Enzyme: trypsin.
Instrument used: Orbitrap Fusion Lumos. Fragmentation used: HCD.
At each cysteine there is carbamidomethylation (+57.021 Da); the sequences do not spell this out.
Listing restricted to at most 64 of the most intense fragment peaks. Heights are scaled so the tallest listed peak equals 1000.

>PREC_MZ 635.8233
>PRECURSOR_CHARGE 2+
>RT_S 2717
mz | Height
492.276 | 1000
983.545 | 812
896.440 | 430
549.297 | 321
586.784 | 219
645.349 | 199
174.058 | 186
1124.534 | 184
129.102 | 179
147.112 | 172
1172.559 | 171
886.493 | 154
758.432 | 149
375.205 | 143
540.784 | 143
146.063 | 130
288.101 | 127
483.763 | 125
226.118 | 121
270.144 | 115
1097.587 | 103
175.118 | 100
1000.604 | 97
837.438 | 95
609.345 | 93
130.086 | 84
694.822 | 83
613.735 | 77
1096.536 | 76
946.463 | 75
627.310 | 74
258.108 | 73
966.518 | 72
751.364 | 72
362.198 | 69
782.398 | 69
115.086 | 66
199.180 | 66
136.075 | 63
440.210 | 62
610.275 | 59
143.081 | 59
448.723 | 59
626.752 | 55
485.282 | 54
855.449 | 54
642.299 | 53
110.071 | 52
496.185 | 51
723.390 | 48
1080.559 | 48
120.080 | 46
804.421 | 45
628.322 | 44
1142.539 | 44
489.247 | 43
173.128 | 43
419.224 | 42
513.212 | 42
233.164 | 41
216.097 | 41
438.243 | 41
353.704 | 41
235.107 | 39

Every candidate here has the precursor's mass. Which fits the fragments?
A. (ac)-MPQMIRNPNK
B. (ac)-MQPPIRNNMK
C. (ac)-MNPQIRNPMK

C, sequence (ac)-MNPQIRNPMK.

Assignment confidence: 0.99
Fragment matches:
y1-H2O: 129.102
y1-NH3: 130.086
a1: 146.063
y1: 147.112
b1: 174.058
PQ internal: 226.118
b2: 288.101
y3: 375.205
b7-NH3^2: 440.210
b7^2: 448.723
y8-NH3^2: 483.763
y4: 489.247
y8^2: 492.276
b4-NH3: 496.185
b4: 513.212
y9-NH3^2: 540.784
y9^2: 549.297
PQIRN internal: 609.345
precursor-NH3^2: 627.310
y5-NH3: 628.322
y5: 645.349
y6: 758.432
b6: 782.398
y7: 886.493
b7: 896.440
y8-NH3: 966.518
y8: 983.545
y9-NH3: 1080.559
a9: 1096.536
y9: 1097.587
b9: 1124.534